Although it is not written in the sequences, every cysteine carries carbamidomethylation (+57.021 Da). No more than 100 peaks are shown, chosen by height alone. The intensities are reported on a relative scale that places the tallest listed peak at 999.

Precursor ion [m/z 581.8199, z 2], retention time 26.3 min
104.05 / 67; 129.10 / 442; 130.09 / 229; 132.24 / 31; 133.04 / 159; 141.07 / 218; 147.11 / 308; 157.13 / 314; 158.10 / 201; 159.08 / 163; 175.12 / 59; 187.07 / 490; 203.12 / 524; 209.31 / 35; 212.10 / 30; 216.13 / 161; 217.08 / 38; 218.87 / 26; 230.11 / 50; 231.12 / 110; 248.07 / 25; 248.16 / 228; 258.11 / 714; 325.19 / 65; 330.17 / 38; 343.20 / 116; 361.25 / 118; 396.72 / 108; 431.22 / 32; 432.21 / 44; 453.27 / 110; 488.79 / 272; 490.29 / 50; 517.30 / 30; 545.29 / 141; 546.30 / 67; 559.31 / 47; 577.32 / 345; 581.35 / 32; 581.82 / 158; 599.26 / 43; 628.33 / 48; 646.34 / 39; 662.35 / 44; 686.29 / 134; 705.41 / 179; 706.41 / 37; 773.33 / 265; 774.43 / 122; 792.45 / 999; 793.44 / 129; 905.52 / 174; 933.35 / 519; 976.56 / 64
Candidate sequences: {"ADAISKSELTK": 0.99}
Chemical formula: C49H87N13O19; Monoisotopic mass: 1161.6241 Da; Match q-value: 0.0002; Precursor neutral mass: 1161.625 Da
Explained peaks: 129.10 (y1-H2O); 130.09 (y1-NH3); 147.11 (y1); 159.08 (a2); 187.07 (b2); 216.13 (internal SK); 217.08 (internal SE); 230.11 (a3); 248.16 (y2); 258.11 (b3); 330.17 (internal SEL); 361.25 (y3); 396.72 (y7++); 431.22 (internal SELT); 432.21 (internal SKSE); 453.27 (y8++); 488.79 (y9++); 490.29 (y4); 559.31 (y5-H2O); 577.32 (y5); 581.82 (precursor++); 705.41 (y6); 706.41 (y6 13C); 774.43 (y7-H2O); 792.45 (y7); 905.52 (y8); 976.56 (y9)

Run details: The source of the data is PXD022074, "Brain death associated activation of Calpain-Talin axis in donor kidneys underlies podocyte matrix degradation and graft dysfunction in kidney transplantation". The sample was prepared from Homo sapiens. Sample details: run type: fraction series; material: kidney cortex biopsy, pooled; fraction: gel slice 13. The protease here was trypsin. The instrument in this experiment was Q Exactive HF.